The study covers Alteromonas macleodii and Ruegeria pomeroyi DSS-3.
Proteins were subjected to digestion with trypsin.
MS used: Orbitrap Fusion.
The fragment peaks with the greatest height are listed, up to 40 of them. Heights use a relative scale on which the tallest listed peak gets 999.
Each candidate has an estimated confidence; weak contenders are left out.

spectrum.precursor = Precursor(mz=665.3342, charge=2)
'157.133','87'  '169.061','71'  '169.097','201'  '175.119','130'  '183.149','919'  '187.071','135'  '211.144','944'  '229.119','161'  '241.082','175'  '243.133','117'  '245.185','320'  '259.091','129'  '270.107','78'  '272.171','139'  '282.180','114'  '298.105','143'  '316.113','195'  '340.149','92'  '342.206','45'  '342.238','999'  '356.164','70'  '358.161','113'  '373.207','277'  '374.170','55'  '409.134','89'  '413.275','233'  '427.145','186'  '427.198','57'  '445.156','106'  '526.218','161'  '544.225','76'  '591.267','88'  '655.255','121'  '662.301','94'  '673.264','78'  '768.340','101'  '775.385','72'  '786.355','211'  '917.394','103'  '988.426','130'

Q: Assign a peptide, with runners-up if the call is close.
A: EGEEVELMAPLL (firm)

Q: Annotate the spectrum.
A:
342.238: y3
211.144: PL internal
183.149: PL-28 internal
245.185: y2
413.275: y4
786.355: b7
169.097: AP internal
316.113: b3
427.145: b4-18
241.082: EE-18 internal
229.119: EV internal
526.218: b5-18
298.105: b3-18
187.071: b2
988.426: b9
259.091: EE internal
655.255: b6-18
243.133: EL internal
282.180: APL internal
358.161: EEV internal
445.156: b4
917.394: b8
768.340: b7-18
340.149: EEV-18 internal
673.264: b6
544.225: b5
169.061: b2-18

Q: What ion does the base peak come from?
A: The signal at m/z 342.238 corresponds to y3, namely the last 3 residues (PLL), charge 1+.

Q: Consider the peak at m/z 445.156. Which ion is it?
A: m/z 445.156 corresponds to b4, i.e. the first 4 residues (EGEE), charge 1+.

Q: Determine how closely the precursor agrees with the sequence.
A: Calculated m/z: 665.3340; error: +0.4 ppm.

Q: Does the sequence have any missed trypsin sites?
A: Zero.